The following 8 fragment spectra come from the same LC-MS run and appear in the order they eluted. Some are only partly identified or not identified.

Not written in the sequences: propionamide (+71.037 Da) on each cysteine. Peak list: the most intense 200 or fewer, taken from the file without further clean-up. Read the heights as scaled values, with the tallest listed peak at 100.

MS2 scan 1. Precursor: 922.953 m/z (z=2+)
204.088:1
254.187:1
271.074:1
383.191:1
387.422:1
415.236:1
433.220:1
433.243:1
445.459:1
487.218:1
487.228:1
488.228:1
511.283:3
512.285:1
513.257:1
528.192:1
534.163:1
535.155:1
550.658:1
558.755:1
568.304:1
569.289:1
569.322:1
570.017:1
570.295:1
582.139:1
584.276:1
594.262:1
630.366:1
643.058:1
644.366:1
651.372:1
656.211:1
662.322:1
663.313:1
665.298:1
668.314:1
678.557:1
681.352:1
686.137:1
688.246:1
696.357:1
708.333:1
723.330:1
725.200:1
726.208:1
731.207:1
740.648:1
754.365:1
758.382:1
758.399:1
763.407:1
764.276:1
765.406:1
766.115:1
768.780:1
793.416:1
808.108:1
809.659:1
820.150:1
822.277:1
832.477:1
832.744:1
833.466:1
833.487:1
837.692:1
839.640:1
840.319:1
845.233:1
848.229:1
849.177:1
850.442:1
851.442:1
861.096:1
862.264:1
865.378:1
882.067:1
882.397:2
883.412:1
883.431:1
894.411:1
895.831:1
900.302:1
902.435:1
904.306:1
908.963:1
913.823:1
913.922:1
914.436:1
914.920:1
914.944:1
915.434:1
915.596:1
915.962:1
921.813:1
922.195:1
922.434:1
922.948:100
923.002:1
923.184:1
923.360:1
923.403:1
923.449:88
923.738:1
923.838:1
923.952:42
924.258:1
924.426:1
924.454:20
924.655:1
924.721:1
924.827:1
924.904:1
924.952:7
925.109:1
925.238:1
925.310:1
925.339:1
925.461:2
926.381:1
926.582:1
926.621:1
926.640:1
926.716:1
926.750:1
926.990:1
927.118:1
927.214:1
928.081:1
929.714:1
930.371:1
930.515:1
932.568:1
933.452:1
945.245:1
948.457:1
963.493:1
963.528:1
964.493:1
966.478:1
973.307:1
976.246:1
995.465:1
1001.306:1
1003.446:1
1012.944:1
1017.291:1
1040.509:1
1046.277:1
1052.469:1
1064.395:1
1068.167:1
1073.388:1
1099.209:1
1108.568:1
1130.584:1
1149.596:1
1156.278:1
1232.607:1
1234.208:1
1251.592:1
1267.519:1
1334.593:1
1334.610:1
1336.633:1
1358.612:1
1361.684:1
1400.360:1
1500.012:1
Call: RGESGPP[Oxidation]GQP[Oxidation]GPQGPP[Oxidation]GPK
Confidence: speculative, 35%
Not ruled out: none of these, fair, 65%
Observed mass: 1843.891 Da
Matched peaks:
ion	m/z
parent^2	922.95
y5	511.28
b9	882.40
y10	963.49
parent-17^2	914.44
y10 13C	964.49
b5	487.23
b14	1334.61
b9-17	865.38
b10	995.47
y5 13C	512.29
y9	850.44
b6	584.28
y8	793.42
parent-17^2 13C	914.94
y7	696.36
b5 13C	488.23
y6	568.30
y9 13C	851.44
b11	1052.47

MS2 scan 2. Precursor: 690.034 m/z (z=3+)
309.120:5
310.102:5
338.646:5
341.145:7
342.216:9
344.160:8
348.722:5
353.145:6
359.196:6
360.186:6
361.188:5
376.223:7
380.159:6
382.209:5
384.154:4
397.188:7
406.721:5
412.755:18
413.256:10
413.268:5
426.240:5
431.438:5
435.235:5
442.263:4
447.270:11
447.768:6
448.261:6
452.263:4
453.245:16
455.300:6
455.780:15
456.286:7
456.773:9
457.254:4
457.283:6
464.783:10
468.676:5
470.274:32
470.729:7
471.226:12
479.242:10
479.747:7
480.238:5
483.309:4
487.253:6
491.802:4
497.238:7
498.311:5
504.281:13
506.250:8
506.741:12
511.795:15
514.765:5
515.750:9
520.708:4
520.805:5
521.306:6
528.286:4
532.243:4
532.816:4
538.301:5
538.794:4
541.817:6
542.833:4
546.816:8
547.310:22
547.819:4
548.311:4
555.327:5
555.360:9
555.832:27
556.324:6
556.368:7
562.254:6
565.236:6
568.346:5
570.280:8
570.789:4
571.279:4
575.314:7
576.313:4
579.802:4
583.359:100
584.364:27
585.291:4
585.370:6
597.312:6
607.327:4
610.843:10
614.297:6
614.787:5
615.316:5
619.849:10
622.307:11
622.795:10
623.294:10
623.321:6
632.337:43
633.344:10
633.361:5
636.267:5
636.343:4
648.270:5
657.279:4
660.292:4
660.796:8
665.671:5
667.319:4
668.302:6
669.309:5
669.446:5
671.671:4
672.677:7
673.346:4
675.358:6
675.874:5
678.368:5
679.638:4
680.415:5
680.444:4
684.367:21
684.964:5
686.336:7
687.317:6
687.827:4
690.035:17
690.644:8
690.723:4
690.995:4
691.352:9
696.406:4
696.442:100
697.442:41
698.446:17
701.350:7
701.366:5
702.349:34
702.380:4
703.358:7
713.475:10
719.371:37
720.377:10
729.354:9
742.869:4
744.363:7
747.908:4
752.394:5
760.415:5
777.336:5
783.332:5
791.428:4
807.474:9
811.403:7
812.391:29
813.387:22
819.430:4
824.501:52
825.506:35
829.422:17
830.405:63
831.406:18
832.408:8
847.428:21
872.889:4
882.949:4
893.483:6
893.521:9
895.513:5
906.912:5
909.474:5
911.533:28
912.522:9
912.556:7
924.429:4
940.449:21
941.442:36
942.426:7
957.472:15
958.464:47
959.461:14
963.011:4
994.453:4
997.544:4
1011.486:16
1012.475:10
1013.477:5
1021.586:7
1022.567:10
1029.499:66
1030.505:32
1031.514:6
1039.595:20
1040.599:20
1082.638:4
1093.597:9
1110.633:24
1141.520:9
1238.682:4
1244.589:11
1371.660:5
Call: KAAAQLLQSQAQ[Ammonia-loss]QSGAQQTK
Confidence: tentative, 50%
Not ruled out: KAAAQLLQSQAQQ[Ammonia-loss]SGAQQTK, speculative, 25%; none of these, speculative, 25%
Same sequence; the site is what is uncertain.
Observed mass: 2067.080 Da
Matched peaks under the best match:
ion	m/z
b6	583.36
b7	696.44
y10	1029.50
y8-17	830.41
b8	824.50
y9	958.46
y6	632.34
b7 13C	697.44
y7	719.37
y9-17	941.44
b8 13C	825.51
y7-17	702.35
y10 13C	1030.51
b5	470.27
b9	911.53
b6 13C	584.36
b11	1110.63
b11-17^2	547.31
y9-18	940.45
y8	847.43
parent-17^3	684.37
b10 13C	1040.60
b10	1039.60
y8-17 13C	831.41
b8^2	412.76
parent^3	690.04
b7 13C2	698.45
y8-18	829.42
b5-17	453.25
y10-18	1011.49
y9 13C	959.46
y4	504.28
y9-17^2	471.23
y10-17^2	506.74
b9-18^2	447.27
y12	1244.59
y12^2	622.80
y12^2 13C	623.29
y10-17	1012.48
y6 13C	633.34
b8^2 13C	413.26
y7 13C	720.38
b10-17	1022.57
a6	555.36
b8-17	807.47
b4	342.22
b9-18	893.52
b11-17	1093.60
int QSQ	344.16
b11-18^2	546.82
y10-18^2	506.25
y8-17 13C2	832.41
y11-18^2	570.28
y9-18^2	470.73
y7-18	701.35
y3	376.22
b10-18	1021.59
y5	575.31
y7-17 13C	703.36
a6 13C	556.37
y3-17	359.20
y7^2	360.19
b9-18^2 13C	447.77
y4-17	487.25
b6 13C2	585.37
b13^2	675.36
y10 13C2	1031.51
y6-17	615.32
y10-17 13C	1013.48
b7^2	348.72
int Q[Ammonia-loss]QSG	384.15
y5 13C	576.31
a11	1082.64
b5-18	452.26

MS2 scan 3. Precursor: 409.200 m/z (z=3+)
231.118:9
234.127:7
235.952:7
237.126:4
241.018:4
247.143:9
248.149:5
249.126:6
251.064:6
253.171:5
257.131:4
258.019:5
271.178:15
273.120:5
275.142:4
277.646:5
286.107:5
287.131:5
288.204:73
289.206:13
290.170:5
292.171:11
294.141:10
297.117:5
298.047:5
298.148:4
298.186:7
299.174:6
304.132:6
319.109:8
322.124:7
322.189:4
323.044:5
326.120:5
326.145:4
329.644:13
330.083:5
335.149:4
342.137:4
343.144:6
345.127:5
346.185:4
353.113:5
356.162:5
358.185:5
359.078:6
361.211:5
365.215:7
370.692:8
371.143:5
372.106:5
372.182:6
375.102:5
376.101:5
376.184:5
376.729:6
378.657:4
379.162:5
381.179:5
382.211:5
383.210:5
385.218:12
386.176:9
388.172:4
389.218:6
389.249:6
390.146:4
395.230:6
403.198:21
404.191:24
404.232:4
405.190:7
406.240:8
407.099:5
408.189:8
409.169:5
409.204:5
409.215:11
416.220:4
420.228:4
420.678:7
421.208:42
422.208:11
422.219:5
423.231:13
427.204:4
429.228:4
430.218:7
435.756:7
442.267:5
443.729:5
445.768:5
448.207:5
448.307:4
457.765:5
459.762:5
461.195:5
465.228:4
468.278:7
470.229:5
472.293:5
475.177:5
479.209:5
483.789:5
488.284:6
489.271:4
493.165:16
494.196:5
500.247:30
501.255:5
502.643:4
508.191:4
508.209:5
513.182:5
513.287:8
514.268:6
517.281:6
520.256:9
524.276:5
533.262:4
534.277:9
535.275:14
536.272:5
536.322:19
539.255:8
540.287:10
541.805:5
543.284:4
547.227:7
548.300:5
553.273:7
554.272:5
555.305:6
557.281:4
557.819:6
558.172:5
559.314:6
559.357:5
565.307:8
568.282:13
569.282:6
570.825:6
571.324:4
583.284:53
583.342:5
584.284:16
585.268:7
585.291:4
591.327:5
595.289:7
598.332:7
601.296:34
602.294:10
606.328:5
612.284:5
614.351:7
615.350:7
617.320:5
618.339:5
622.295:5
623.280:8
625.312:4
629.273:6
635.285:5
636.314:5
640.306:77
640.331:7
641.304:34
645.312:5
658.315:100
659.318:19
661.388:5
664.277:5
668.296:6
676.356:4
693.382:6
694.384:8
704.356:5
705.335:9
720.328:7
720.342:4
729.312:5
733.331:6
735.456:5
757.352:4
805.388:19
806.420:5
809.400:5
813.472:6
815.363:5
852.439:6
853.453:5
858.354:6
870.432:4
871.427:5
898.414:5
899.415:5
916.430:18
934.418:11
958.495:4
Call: KYEFGESD[Dehydrated]LR
Confidence: tentative, 55%
Not ruled out: KYEFGES[Dehydrated]DLR, speculative, 20%; KYEFGE[Dehydrated]SDLR, speculative, 15%
Same sequence; the site is what is uncertain.
Observed mass: 1224.578 Da
Matched peaks under the best match:
ion	m/z
y6	658.32
y6-18	640.31
y2	288.20
y5-18	583.28
b3	421.21
y5	601.30
y6-18 13C	641.30
y7^2	403.20
y7	805.39
y6 13C	659.32
y8-18	916.43
y5-18 13C	584.28
y2-17	271.18
y2 13C	289.21
b4	568.28
y3	385.22
y8	934.42
b3 13C	422.21
b2	292.17
a4	540.29
y5 13C	602.29
b4 13C	569.28
b8-17^2	461.20
parent^3	409.20
y5-18 13C2	585.29
b5	625.31
b2-17	275.14

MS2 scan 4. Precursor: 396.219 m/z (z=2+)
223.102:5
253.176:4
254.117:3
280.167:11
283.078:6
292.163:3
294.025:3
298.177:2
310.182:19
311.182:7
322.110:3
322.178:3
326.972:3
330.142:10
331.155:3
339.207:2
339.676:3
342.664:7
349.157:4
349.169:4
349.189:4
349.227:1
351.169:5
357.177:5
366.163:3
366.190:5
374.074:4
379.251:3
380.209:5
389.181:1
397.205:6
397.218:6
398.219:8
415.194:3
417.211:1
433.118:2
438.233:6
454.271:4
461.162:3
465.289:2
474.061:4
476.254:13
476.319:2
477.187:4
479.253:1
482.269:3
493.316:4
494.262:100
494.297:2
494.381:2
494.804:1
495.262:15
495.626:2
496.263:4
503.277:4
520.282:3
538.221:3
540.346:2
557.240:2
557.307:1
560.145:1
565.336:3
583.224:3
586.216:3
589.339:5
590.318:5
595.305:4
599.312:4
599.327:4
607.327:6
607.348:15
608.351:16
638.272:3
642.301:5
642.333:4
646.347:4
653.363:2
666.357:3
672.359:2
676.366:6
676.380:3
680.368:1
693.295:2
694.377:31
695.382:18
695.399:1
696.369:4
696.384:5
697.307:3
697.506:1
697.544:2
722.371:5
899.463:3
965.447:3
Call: PSLPSYK
Confidence: good, 90%
Not ruled out: none close
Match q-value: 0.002; Observed mass: 790.423 Da
Matched peaks:
ion	m/z
y4	494.26
y6	694.38
y2	310.18
y6 13C	695.38
y5	607.35
y4-18	476.25
b3-18	280.17
y2 13C	311.18
y6-18	676.37
y6 13C2	696.38
y5-18	589.34
y5-17	590.32
a5	454.27
b5	482.27
b3	298.18

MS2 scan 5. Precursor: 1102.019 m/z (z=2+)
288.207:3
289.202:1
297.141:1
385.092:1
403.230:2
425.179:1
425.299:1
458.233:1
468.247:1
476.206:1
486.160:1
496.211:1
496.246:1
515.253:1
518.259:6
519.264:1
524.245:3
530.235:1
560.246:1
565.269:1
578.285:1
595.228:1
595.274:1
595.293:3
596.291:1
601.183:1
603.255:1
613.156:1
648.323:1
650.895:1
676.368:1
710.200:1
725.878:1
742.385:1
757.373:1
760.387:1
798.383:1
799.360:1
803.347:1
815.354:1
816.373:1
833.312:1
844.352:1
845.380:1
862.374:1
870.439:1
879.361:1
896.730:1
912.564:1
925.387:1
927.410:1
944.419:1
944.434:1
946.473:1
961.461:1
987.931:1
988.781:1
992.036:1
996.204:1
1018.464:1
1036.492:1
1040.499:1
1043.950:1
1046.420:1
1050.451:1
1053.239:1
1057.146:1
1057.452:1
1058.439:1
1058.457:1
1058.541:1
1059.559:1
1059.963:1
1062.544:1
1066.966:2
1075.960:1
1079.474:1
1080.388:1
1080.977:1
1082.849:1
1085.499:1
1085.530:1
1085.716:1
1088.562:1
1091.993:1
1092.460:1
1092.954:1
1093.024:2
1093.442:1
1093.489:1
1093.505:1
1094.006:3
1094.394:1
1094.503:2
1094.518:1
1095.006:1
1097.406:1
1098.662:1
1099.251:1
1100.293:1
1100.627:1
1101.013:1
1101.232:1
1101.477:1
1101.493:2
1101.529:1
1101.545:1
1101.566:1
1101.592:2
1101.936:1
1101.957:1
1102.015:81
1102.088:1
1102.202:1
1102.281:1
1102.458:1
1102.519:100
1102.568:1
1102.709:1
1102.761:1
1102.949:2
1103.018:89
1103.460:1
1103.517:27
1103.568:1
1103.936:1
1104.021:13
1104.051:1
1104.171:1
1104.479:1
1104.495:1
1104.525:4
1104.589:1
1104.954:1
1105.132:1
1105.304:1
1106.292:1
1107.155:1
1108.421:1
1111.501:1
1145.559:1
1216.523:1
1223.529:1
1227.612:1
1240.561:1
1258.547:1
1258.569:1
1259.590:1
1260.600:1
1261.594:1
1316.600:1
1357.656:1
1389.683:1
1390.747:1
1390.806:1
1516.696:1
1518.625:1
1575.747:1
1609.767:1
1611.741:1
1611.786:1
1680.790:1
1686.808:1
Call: HSAEVAGYQDSIGQLEN[Deamidated]DLR
Confidence: firm, 99%
Not ruled out: none close
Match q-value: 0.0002; Observed mass: 2202.023 Da
Matched peaks:
ion	m/z
parent^2	1102.02
y4	518.26
b5	524.25
y2	288.21
y3	403.23
parent-18^2	1093.02
b10	1058.46
b4	425.18
y6	760.39
b6	595.27
y4 13C	519.26
parent-17^2	1093.51
y9	1058.54
y11	1260.60
y11 13C	1261.59
y6-18	742.39
b12	1258.55
b12-18	1240.56
b8	815.35
y7-18	870.44
y10	1145.56

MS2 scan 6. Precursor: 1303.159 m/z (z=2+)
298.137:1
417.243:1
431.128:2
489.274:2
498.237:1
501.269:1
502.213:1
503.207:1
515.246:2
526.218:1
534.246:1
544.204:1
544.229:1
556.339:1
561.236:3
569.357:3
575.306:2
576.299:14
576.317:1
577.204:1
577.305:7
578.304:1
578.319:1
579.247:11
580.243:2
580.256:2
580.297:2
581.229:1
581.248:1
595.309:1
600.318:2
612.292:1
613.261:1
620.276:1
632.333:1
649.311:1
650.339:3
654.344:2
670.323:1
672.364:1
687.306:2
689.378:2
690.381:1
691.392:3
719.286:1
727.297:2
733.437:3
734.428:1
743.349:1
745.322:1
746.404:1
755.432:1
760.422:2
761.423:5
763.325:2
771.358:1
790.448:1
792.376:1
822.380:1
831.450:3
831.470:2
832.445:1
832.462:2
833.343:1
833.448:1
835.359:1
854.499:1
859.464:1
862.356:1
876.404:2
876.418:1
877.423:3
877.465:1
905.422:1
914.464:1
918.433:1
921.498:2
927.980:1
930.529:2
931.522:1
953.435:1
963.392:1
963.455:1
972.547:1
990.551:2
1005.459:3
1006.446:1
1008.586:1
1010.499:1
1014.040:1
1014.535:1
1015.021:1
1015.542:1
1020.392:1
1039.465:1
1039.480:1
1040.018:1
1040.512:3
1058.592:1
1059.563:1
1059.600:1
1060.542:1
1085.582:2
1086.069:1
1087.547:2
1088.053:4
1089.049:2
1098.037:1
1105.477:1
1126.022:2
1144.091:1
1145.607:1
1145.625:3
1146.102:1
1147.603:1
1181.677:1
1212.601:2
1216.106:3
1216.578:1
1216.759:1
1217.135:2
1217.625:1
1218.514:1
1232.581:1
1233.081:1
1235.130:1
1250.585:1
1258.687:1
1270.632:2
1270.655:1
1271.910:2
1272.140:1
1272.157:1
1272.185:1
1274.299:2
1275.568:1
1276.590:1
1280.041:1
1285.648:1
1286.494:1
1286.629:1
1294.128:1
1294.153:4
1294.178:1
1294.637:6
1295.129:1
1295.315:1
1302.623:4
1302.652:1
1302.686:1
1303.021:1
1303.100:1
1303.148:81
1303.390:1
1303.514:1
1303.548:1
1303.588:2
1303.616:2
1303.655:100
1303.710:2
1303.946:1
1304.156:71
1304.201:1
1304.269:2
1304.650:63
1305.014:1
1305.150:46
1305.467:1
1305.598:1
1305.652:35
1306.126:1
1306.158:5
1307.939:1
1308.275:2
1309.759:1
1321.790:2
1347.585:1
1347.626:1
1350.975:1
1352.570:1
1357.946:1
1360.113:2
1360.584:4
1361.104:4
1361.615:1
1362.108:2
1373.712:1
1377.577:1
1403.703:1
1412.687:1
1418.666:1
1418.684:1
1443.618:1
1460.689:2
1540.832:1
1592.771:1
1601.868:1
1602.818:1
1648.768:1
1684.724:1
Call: SSGSLM[Oxidation]PSLENLDLSQVAAISNDLK
Confidence: firm, 99%
Not ruled out: none close
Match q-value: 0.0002; Observed mass: 2604.303 Da
Matched peaks:
ion	m/z
parent^2	1303.15
y5	576.30
b6	579.25
y5 13C	577.31
parent-17^2	1294.64
y20^2 13C	1088.05
parent-18^2	1294.15
y8	831.45
b6-18	561.24
y11	1145.63
y23^2	1216.11
b10	1005.46
y9	930.53
b8	763.33
y4	489.27
y6	689.38
y20^2	1087.55
y7	760.42
int PSLENL	654.34
b14	1460.69
b6-64	515.25
y5 13C2	578.30
y6 13C	690.38
b9	876.42
y21^2	1144.09
parent-17^2 13C	1295.13
y6-17	672.36
y12	1258.69
b12	1232.58
y19^2 13C	1014.54
y13	1373.71
b13	1347.63
y10 13C	1059.60
y19^2	1014.04
y10	1058.59
b8-18	745.32

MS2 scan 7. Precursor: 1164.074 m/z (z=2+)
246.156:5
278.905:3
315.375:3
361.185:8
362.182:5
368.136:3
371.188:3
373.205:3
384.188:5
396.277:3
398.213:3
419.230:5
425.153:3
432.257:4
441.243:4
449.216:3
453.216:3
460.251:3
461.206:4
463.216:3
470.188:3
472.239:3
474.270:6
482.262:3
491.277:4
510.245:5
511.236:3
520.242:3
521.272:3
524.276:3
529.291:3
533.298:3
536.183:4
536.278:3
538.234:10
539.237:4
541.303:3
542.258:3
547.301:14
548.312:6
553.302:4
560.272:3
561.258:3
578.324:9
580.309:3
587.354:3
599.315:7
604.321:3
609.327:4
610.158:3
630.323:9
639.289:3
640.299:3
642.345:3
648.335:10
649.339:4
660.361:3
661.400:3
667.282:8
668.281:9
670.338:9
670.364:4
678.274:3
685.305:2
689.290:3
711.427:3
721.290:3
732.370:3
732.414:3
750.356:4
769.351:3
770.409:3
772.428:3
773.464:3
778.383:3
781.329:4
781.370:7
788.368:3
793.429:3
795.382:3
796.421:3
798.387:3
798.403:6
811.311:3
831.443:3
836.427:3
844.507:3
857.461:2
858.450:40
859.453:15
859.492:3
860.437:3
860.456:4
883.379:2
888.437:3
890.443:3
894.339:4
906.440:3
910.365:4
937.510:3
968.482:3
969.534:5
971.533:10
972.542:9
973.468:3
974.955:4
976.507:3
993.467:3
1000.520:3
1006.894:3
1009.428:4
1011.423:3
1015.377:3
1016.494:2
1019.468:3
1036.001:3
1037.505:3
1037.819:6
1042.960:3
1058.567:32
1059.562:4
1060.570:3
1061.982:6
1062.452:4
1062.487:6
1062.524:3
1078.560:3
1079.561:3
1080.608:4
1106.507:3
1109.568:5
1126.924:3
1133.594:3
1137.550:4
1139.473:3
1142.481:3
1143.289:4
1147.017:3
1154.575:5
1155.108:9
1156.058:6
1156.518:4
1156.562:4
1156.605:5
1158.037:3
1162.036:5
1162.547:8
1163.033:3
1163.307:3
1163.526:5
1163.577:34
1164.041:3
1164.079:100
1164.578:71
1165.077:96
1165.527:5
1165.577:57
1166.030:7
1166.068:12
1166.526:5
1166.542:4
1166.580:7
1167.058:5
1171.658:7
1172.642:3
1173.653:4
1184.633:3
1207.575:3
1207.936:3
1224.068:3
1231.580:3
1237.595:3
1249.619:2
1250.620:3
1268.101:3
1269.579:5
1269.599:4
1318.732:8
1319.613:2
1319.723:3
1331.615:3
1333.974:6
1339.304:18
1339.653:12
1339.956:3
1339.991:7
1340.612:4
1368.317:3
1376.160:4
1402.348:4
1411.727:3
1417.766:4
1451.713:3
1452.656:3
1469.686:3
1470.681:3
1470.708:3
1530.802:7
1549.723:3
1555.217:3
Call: GM[Oxidation]YGIENEVFLSLPCILN[Deamidated]AR
Confidence: firm, 99%
Not ruled out: none close
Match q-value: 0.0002; Observed mass: 2326.133 Da
Matched peaks:
ion	m/z
parent^2	1164.08
parent^2 13C2	1165.08
parent^2 13C	1164.58
parent^2 13C3	1165.58
y7	858.45
y9	1058.57
y7 13C	859.45
y8	971.53
b5	538.23
y8 13C	972.54
b6	667.28
y11	1318.73
y3	361.19
y10	1171.66
y4	474.27
y2	246.16
b11	1269.58
y9 13C	1059.56
b5 13C	539.24
b9	1009.43
y12	1417.77
y7 13C2	860.46
b8	910.37
b7	781.33
b10	1156.52
b13-17	1452.66
b3	368.14
b13 13C	1470.68
b4	425.15
y9 13C2	1060.57
y5	587.35
b14-17	1549.72
b13-18	1451.71
b10-17	1139.47
b13	1469.69

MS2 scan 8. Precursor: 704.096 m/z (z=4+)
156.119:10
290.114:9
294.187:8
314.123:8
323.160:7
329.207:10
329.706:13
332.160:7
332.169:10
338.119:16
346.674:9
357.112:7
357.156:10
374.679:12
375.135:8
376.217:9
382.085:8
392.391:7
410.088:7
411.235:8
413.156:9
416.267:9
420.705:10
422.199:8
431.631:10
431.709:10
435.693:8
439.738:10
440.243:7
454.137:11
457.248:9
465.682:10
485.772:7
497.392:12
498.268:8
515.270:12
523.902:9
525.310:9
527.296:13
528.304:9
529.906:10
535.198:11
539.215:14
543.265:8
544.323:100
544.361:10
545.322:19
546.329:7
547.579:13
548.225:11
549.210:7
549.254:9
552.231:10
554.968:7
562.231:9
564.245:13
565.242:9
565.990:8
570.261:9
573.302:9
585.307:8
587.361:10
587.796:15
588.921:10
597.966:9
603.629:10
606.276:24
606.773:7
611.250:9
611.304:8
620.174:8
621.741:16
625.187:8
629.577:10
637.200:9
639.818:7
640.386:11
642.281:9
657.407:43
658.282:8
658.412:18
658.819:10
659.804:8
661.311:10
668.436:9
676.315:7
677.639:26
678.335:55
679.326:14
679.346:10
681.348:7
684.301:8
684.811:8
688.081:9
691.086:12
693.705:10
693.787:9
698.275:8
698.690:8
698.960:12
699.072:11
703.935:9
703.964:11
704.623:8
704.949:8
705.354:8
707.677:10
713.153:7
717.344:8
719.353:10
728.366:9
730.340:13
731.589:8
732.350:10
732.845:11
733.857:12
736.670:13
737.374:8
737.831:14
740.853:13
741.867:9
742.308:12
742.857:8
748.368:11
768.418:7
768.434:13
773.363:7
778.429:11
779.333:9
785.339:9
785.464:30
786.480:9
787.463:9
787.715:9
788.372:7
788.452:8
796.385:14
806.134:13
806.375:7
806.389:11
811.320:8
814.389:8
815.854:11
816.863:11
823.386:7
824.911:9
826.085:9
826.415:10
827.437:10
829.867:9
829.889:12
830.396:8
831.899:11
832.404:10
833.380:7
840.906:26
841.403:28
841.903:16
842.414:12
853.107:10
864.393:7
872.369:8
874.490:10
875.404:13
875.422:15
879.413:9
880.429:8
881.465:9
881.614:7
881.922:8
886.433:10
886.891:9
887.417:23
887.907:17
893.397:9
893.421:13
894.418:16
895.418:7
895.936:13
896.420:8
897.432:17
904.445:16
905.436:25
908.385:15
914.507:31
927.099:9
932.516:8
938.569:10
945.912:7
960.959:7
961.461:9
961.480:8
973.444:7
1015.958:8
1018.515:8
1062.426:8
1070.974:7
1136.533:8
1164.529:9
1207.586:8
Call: YCVQLSQIQAQISALEEQLQQIR and an iron(III) ion in place of three protons (+52.911 Da), position not fixed by the fragments
Confidence: tentative, 40%
Not ruled out: none of these, tentative, 60%
Observed mass: 2812.355 Da
Matched peaks:
ion	m/z
y4	544.32
b5	678.34
y5	657.41
y7	914.51
y6	785.46
y4 13C	545.32
y5 13C	658.41
b2	338.12
y15^2	904.45
y12^2	740.85
b7-18	875.40
y6-17	768.43
b7	893.42
y4-17	527.30
int CVQL	515.27
b4-17	548.23
y14-17^2	831.90
y5-17	640.39
b5-17	661.31
y12-17^2	732.35
y5^2	329.21
y14-17^2 13C	832.40
y3	416.27
y4-17 13C	528.30
y11^2	684.30
int QLQQ	498.27
y4 13C2	546.33

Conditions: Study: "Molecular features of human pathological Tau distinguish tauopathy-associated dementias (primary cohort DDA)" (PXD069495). The sample comes from Homo sapiens. Conditions of this sample: material: cerebral cortex; clinical group: Alzheimer disease; extract: sarkosyl-insoluble fraction. Digestion: trypsin. The mass spectrometer used for acquisition was timsTOF Pro.